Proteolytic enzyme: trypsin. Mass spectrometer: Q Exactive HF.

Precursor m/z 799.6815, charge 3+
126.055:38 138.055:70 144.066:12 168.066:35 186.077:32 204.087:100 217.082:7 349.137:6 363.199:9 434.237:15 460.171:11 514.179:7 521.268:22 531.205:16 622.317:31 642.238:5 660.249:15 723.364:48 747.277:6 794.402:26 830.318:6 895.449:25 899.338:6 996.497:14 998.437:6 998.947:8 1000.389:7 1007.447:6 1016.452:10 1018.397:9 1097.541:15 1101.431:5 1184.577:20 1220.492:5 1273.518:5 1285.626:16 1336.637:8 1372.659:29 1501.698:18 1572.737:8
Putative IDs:
1. TDDQAESTSTTTATTSATSR plus O-linked sugar of composition HexNAc1Hex1 (+365.132 Da), site not determined: 0.90
Precursor neutral mass: 2396.023 Da
Annotated peaks:
138.055	HexNAc fragment
144.066	HexNAc fragment
168.066	HexNAc-2H2O
186.077	HexNAc-H2O
204.087	HexNAc
217.082	b2
363.199	y3
434.237	y4
460.171	b4
514.179	b5-NH3
521.268	y5
531.205	b5
622.317	y6
642.238	b6-H2O
660.249	b6
723.364	y7
747.277	b7
794.402	y8
830.318	b8-H2O
895.449	y9
996.497	y10
1016.452	Y0(2+)
1018.397	b10-H2O
1097.541	y11
1184.577	y12
1220.492	b12-H2O
1285.626	y13
1372.659	y14
1501.698	y15
1572.737	y16